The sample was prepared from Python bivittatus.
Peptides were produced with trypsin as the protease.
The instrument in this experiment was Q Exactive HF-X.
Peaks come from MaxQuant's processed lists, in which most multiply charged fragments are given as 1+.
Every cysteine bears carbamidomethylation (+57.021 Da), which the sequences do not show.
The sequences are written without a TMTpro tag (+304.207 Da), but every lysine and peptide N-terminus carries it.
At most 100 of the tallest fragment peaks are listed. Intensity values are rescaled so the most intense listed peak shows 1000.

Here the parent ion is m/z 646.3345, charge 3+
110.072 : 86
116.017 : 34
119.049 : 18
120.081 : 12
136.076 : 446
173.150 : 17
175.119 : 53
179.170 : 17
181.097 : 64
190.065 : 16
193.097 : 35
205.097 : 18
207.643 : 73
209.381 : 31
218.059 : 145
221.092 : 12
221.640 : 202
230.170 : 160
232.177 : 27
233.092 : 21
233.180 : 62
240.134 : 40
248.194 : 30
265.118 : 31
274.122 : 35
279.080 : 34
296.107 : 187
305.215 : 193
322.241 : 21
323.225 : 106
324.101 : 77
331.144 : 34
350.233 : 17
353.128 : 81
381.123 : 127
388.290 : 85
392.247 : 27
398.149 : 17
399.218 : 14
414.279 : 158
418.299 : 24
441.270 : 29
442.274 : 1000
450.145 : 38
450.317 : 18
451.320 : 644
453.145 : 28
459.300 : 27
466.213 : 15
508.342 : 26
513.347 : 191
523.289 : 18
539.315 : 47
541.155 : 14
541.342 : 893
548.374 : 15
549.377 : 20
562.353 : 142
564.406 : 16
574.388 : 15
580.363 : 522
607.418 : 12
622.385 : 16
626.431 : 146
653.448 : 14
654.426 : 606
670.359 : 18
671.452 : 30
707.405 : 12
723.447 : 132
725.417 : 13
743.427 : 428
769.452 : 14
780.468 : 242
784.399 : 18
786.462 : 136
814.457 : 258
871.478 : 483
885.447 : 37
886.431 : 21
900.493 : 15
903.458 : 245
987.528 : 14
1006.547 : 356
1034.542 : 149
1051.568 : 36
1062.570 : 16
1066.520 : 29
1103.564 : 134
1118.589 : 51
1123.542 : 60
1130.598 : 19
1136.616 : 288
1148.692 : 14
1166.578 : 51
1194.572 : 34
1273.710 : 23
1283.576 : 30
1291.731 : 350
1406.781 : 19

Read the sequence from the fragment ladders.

The 3+ precursor ion, m/z 646.3345, has neutral mass 1935.982 Da.

Reading the y ions from the C-terminus, with water plus a proton (19.018) as the start:
y1 451.320: +432.302 = K(+304.21)
y2 580.363: +129.043 = E
y3 743.427: +163.064 = Y
y4 903.458: +160.031 = C(+57.02)
y5 1066.520: +163.062 = Y
y6 1123.542: +57.022 = G
y7 1283.576: +160.034 = C(+57.02)
Last y ion to MH+: 653.41 = a stretch of undetermined residues

b-ion ladder, read starting at the N-terminus, from a single proton (1.007):
b1 442.274: +441.267 = H with the terminal +304.21
b2 541.342: +99.068 = V
b3 654.426: +113.084 = L/I
b4 814.457: +160.031 = C(+57.02)
b5 871.478: +57.021 = G
b6 1034.542: +163.064 = Y
b7 1194.572: +160.030 = C(+57.02)
From the final b ion to the full peptide (MH+, water subtracted): 724.41 = a stretch of undetermined residues

The matching peptide is HVLCGYCYEK; 1935.983 Da is its calculated mass. The masses do not tell L from I, so that choice is not read from the ladders.

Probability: 99%
Interpreted peaks: [(110.072, "Imm-H"), (136.076, "Imm-Y"), (190.065, "int. CG-CO"), (193.097, "int. GY-CO"), (218.059, "int. CG"), (221.092, "int. GY"), (221.640, "b1^2"), (274.122, "int. LC"), (296.107, "int. YC-CO"), (305.215, "whole tag"), (324.101, "int. YC"), (331.144, "int. LCG"), (381.123, "int. CGY"), (414.279, "a1"), (442.274, "b1"), (451.320, "y1"), (453.145, "int. CYE"), (513.347, "a2"), (541.155, "int. CGYC"), (541.342, "b2"), (562.353, "y2-H2O"), (580.363, "y2"), (626.431, "a3"), (654.426, "b3"), (725.417, "y3-H2O"), (743.427, "y3"), (786.462, "a4"), (814.457, "b4"), (871.478, "b5"), (885.447, "y4-H2O"), (886.431, "y4-NH3"), (903.458, "y4"), (1006.547, "a6"), (1034.542, "b6"), (1066.520, "y5"), (1123.542, "y6"), (1166.578, "a7"), (1194.572, "b7"), (1283.576, "y7")]